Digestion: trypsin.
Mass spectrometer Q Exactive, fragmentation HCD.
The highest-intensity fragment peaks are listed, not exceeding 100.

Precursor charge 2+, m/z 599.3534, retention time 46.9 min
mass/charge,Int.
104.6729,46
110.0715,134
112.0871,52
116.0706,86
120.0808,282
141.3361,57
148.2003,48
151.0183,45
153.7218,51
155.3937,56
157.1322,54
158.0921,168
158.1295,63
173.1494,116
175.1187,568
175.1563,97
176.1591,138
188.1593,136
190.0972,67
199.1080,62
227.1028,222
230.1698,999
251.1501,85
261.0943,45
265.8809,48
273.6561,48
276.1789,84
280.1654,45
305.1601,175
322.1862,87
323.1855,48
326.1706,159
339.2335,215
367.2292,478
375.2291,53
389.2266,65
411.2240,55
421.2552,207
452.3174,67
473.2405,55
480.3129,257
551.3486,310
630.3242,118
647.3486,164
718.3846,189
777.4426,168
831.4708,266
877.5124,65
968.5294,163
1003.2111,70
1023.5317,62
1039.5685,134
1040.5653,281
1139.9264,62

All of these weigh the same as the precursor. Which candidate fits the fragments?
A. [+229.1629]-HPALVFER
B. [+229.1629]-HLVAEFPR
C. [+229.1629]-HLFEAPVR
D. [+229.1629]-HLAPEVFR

Option D.

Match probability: 99%
Assignments: y1 = 175.12, y2 = 322.19, y3 = 421.26, y5 = 647.35, y6 = 718.38, y7 = 831.47, b1 = 367.23, b2 = 480.31, b3 = 551.35, b5 = 777.44, b5²⁺ = 389.23, y1-NH3 = 158.09, y2-NH3 = 305.16, y5-NH3 = 630.32, a1 = 339.23, a2 = 452.32, internal PE-CO = 199.11, internal PE = 227.10, internal PEV = 326.17, internal LAPE = 411.22, internal PEVF = 473.24, immonium H = 110.07, immonium R-NH3 = 112.09, immonium F = 120.08, tag ion = 230.17